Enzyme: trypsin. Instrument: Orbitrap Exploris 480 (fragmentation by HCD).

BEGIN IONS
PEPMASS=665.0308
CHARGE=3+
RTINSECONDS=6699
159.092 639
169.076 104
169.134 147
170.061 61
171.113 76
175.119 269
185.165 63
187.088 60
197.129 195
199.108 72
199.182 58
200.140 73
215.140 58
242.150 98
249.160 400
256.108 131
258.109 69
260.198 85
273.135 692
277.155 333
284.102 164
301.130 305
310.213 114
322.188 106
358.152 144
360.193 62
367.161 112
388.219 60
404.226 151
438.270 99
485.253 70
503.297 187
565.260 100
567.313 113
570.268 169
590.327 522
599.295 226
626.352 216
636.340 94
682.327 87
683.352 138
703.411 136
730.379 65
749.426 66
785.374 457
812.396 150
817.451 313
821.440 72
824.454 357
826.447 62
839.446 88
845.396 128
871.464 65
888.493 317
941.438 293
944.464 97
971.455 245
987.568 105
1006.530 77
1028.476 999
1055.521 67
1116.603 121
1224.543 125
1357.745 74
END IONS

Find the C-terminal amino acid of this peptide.
Arginine, symbol R.

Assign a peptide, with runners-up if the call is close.
IYYPVLQEVANLSVTQR 99%

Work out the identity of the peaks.
175.119,y1
404.226,y3
503.297,y4
590.327,y5
703.411,y6
817.451,y7
888.493,y8
987.568,y9
1116.603,y10
1357.745,y12
277.155,b2
636.340,b5
749.426,b6
1006.530,b8
871.464,y8-NH3
249.160,a2
310.213,int. PVL
360.193,int. YPV
438.270,int. PVLQ
567.313,int. PVLQE

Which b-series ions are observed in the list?
b2, b5, b6 and b8.